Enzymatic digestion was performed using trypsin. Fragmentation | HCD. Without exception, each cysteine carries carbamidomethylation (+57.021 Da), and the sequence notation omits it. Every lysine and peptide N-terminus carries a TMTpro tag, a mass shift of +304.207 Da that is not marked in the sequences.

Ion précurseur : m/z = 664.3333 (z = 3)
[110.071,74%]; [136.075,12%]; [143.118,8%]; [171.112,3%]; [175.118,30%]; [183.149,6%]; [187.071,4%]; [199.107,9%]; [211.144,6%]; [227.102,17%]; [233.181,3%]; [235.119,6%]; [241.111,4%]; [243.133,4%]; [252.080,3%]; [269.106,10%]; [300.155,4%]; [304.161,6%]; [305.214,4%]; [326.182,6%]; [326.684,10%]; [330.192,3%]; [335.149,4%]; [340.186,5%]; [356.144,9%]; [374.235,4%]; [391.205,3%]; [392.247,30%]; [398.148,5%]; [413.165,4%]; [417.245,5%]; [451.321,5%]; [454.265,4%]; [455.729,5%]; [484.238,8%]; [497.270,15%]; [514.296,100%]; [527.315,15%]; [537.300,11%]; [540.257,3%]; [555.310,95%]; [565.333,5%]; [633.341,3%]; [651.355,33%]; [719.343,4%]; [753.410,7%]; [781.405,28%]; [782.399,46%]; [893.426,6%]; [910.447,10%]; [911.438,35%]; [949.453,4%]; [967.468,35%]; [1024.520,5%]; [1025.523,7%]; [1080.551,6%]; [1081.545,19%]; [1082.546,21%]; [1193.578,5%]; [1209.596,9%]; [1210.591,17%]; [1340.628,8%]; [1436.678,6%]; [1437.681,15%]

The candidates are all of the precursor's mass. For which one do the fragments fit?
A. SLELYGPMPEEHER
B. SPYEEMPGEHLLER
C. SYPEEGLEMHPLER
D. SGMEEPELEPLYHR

Pick C, SYPEEGLEMHPLER.

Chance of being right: 0.99
What each peak is: y1 (175.118) | y2 (304.161) | y3 (417.245) | y4 (514.296) | y5 (651.355) | y5++ (326.182) | y6 (782.399) | y7 (911.438) | y8 (1024.520) | y9 (1081.545) | y10 (1210.591) | y12 (1436.678) | b1 (392.247) | b2 (555.310) | b4 (781.405) | b5 (910.447) | b6 (967.468) | b7 (1080.551) | b8 (1209.596) | b9 (1340.628) | y4-NH3 (497.270) | y5-H2O (633.341) | y7-H2O (893.426) | b2-H2O (537.300) | b6-H2O (949.453) | a2 (527.315) | a4 (753.410) | int(GL-CO) (143.118) | int(GL) (171.112) | int(PL-CO) (183.149) | int(EG) (187.071) | int(PE-CO) (199.107) | int(PL) (211.144) | int(PE) (227.102) | int(HP) (235.119) | int(MH-CO) (241.111) | int(LE) (243.133) | int(MH) (269.106) | int(EGL) (300.155) | int(PLE) (340.186) | int(PEE) (356.144) | int(EMH) (398.148) | int(PEEG) (413.165) | Imm-H (110.071) | Imm-Y (136.075) | tag ion (305.214) | y9 13C (1082.546)